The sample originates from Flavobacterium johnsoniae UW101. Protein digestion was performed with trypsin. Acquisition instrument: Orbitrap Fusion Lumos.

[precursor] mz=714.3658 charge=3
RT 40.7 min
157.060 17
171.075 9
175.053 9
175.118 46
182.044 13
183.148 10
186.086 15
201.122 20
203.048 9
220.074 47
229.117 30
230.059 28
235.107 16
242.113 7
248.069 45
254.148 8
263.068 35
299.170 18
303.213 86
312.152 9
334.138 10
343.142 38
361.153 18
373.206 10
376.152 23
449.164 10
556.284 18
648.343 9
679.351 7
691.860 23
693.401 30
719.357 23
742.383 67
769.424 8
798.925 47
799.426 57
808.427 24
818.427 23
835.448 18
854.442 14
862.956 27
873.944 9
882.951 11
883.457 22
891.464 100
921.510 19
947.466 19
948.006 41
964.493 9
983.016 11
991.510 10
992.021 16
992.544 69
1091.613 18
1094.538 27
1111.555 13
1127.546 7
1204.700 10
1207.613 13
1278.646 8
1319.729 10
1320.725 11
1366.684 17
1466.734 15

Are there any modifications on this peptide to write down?
Yes, the peptide is modified: oxidation on M3 and deamidation on N13.

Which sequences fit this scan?
IDM[+15.9949]LDFADLVALN[+0.9840]KFDKR, 99%

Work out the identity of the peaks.
y1 +R at 175.12 | y2 +K at 303.21 | y5 +KFD at 693.40 | y6 +N[+0.9840] at 808.43 | y7 +L at 921.51 | y8 +A at 992.54 | y9 +V at 1091.61 | y10 +L at 1204.70 | y11 +D at 1319.73 | y13++ +FA at 769.42 | b2 +ID at 229.12 | b3 +M[+15.9949] at 376.15 | b3-CH4SO at 312.15 | a2 at 201.12 | int. DFA at 334.14 | int. DFAD at 449.16 | y11 iso1 at 1320.73

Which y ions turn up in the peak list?
y1, y2, y5, y6, y7, y8, y9, y10, y11 and y13.